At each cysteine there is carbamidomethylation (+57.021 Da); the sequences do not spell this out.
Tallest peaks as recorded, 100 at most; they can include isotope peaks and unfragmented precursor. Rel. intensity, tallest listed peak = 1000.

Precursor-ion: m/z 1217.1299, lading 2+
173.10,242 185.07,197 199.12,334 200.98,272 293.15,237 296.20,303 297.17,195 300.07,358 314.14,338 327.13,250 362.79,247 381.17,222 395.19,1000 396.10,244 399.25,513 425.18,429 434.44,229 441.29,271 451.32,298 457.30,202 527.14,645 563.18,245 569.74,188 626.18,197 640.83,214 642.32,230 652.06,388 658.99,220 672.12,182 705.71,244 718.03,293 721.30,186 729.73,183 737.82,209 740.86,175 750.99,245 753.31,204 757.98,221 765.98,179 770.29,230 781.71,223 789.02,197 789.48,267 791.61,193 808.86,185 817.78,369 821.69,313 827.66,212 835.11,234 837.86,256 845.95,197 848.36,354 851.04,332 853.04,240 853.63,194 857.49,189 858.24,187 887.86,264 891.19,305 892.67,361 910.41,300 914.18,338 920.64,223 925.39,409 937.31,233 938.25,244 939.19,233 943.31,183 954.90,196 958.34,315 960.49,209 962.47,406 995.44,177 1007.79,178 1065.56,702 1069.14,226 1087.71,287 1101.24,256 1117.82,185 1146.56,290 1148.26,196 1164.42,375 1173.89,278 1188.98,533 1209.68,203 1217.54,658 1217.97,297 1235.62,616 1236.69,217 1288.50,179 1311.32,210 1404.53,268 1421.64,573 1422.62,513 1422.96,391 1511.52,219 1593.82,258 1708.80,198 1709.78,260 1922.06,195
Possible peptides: {"IVTVVVNDGDADSSTATTTINIAR": 0.90}
Error: +2.4 ppm; Matched intensity: 21%; Bond coverage: 7 of 23; Protein match: Hemolysin-type calcium-binding region (Tery_3470, Q10YW4); Location: 1434-1457; Protein's organism: Trichodesmium erythraeum; Stretches of unproven order: I1-T3, V6-N7, G9-D10, A11-D12, S13-T15, A16-R24
Matched peaks: 185.07 = a2 | 296.20 = b3-H2O | 314.14 = b3 | 395.19 = b4-H2O | 396.10 = b4-H2O iso1 | 960.49 = y9 | 995.44 = b10-NH3 | 1065.56 = b11-H2O | 1235.62 = y12 | 1236.69 = y12 iso1 | 1421.64 = y14 | 1422.62 = y14 iso1 | 1593.82 = y16 | 1708.80 = y17 | 1709.78 = y17 iso1 | 1922.06 = y19

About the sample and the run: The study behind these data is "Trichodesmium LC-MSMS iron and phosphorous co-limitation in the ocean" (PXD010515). The sample material stems from Trichodesmium erythraeum IMS101. Recorded for this sample: strain: IMS101. Cleaved with trypsin. Measurements were performed with Orbitrap Fusion as the instrument. Fragment m/z values are accurate only to about 0.5.